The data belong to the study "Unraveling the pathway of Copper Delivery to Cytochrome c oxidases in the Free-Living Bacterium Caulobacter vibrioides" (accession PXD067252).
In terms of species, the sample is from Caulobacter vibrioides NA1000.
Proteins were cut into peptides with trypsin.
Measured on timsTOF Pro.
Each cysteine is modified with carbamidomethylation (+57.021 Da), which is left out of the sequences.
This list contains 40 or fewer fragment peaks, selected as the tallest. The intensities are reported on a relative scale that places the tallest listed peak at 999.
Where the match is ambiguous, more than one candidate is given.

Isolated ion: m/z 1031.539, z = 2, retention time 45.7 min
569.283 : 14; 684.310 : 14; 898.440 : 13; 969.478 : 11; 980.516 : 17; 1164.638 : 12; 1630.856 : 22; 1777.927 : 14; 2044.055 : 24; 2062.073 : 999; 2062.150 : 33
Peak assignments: 569.283 b5, 684.310 b6, 898.440 b8, 969.478 b9, 980.516 y9, 1164.638 y11, 1630.856 y15, 1777.927 y16, 2062.073 prec
Possible sequences:
#1 ANVFHDTLALSAALFQTSR	probable
Share of listed intensity explained: 95%
Cleavages seen: 7 of 18
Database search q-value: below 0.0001
Protein match: TonB-dependent receptor (CCNA_00028, A0A0H3C5S7)
Location: 586-604